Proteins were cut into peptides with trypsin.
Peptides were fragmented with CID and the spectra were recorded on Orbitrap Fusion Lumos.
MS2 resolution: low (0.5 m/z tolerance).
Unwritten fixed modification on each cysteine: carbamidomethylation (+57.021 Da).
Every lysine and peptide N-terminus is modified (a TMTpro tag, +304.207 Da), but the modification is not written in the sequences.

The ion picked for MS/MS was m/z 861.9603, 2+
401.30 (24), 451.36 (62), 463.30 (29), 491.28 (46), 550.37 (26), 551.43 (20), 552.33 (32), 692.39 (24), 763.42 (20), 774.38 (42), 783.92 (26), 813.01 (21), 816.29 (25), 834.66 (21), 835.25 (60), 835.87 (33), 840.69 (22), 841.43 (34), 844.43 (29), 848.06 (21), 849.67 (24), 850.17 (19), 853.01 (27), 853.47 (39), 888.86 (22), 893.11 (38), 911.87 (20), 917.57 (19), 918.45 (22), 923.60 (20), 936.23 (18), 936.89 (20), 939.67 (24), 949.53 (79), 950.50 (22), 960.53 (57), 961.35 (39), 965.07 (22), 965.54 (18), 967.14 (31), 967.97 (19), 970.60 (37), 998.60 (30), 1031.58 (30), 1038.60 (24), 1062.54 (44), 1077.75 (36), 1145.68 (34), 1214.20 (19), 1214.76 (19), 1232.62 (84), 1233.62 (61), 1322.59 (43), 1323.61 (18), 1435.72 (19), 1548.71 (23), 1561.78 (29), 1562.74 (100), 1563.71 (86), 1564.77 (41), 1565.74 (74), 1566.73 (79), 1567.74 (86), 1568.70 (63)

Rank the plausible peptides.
{"WSNAGELMELIR": 0.99}

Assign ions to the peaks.
401.30 → y3
463.30 → a1
491.28 → b1
550.37 → a2
692.39 → b3
763.42 → b4
774.38 → y6
853.01 → precursor-H2O++
949.53 → b6
950.50 → b6 isotope
960.53 → y8
961.35 → y8 isotope
1031.58 → y9
1062.54 → b7
1145.68 → y10
1232.62 → y11
1233.62 → y11 isotope
1322.59 → b9
1323.61 → b9 isotope
1435.72 → b10
1548.71 → b11

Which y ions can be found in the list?
y3, y6, y8, y9, y10 and y11.

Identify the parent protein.
Translation initiation factor eIF2B subunit beta (EIF2B2, P49770), residues 51 to 62.

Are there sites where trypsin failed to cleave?
None were missed.

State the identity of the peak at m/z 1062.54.
That's b7 at m/z 1062.54, in other words the first 7 residues (WSNAGEL), charge 1+.